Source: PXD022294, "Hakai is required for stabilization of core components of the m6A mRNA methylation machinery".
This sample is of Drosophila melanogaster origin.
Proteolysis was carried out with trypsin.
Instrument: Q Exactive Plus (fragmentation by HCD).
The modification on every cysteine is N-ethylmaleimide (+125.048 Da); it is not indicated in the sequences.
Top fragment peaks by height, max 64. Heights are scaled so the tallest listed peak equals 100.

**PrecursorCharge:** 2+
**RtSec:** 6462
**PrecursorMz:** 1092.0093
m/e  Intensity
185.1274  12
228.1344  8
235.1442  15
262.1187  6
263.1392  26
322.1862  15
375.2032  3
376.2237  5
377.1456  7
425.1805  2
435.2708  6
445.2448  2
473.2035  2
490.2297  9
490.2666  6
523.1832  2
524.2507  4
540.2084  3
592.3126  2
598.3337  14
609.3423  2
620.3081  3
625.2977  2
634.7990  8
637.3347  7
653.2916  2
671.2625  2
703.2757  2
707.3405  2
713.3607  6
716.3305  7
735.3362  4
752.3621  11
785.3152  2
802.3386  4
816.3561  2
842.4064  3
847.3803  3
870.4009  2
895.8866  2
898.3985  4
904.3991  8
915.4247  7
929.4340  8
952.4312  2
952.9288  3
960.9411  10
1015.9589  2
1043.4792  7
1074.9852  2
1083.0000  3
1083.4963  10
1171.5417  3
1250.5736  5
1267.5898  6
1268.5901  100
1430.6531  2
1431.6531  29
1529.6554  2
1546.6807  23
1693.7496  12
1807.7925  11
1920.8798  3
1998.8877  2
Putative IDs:
1. YVINFDYPQNSEDYIHR[Label:13C(6)15N(4)] - 99%
Monoisotopic mass: 2181.9995 Da
Share of listed intensity explained: 91%
Measured neutral mass: 2182.004 Da
Fragment annotation: 185.1274 is y1 | 322.1862 is y2 | 435.2708 is y3 | 598.3337 is y4 | 713.3607 is y5 | 842.4064 is y6 | 929.4340 is y7 | 1043.4792 is y8 | 1171.5417 is y9 | 1268.5901 is y10 | 634.7990 is y10++ | 1431.6531 is y11 | 716.3305 is y11++ | 1546.6807 is y12 | 1693.7496 is y13 | 847.3803 is y13++ | 1807.7925 is y14 | 904.3991 is y14++ | 1920.8798 is y15 | 960.9411 is y15++ | 263.1392 is b2 | 376.2237 is b3 | 490.2666 is b4 | 637.3347 is b5 | 752.3621 is b6 | 915.4247 is b7 | 1998.8877 is b16 | 1250.5736 is y10-H2O | 1529.6554 is y12-NH3 | 895.8866 is y14-NH3++ | 952.4312 is y15-NH3++ | 620.3081 is b5-NH3 | 735.3362 is b6-NH3 | 898.3985 is b7-NH3 | 235.1442 is a2 | 609.3423 is a5 | 1083.0000 is precursor-H2O++ | 1083.4963 is precursor-NH3++ | 228.1344 is IN internal | 262.1187 is NF internal | 375.2032 is INF internal | 377.1456 is NFD internal | 490.2297 is INFD internal | 540.2084 is NFDY internal | 671.2625 is PQNSED internal | 952.9288 is y15-NH3++ isotope